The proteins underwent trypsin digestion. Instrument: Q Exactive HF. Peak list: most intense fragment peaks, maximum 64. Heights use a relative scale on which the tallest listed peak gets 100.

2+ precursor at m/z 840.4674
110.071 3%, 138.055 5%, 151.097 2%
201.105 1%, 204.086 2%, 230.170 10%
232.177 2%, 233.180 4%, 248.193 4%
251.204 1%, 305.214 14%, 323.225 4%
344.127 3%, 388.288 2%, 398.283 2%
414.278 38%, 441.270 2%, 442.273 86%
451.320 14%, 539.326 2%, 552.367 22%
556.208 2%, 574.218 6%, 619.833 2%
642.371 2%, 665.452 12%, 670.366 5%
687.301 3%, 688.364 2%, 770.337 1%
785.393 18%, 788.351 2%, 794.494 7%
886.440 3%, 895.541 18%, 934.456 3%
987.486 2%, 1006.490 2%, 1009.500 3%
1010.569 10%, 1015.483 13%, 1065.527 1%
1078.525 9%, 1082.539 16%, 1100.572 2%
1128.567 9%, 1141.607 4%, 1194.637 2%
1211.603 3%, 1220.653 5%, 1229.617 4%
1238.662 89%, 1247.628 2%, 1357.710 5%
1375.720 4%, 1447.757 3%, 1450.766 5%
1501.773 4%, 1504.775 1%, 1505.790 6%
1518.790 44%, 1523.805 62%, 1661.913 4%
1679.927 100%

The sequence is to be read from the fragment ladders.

Precursor at m/z 840.4674 and 2+, hence neutral mass 1678.920 Da.

y ladder, starting at 19.018 for water plus a proton, read from the C-terminus:
y1 451.320: +432.302 = K(+304.21)
y2 552.367: +101.047 = T
y3 665.452: +113.085 = L/I
y4 794.494: +129.042 = E
y5 895.541: +101.047 = T
y6 1010.569: +115.028 = D
y7 1141.607: +131.038 = M
y8 1238.662: +97.055 = P
Gap between the last y ion and the whole peptide (MH+): 441.27 = H with the terminal +304.21

The b-ion series, read from the N-terminus, with a start of 1.007 (one proton):
b1 442.273: +441.266 = H with the terminal +304.21
b2 539.326: +97.053 = P
b3 670.366: +131.040 = M
b4 785.393: +115.027 = D
b5 886.440: +101.047 = T
b6 1015.483: +129.043 = E
b7 1128.567: +113.084 = L/I
b8 1229.617: +101.050 = T
Remaining mass between the last b ion and MH+ - H2O: 432.30 = K(+304.21)

Answer: the peptide is [TMTpro]-HPMDTEITK[TMTpro], with calculated mass 1678.921 Da. The steps do not tell L from I, so the letters chosen there are not shown by the ladders.

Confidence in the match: 0.99
Peak labels: 110.071 [imm(H)], 305.214 [intact tag], 344.127 [internal-PMD], 414.278 [a1+], 442.273 [b1+], 451.320 [y1+], 539.326 [b2+], 552.367 [y2+], 574.218 [internal-PMDTE], 619.833 [y8++], 642.371 [a3+], 665.452 [y3+], 670.366 [b3+], 687.301 [internal-PMDTEI], 785.393 [b4+], 794.494 [y4+], 886.440 [b5+], 895.541 [y5+], 987.486 [a6+], 1010.569 [y6+], 1015.483 [b6+], 1100.572 [a7+], 1128.567 [b7+], 1141.607 [y7+], 1211.603 [b8-H2O+], 1220.653 [y8-H2O+], 1229.617 [b8+], 1238.662 [y8+], 1679.927 [prec+]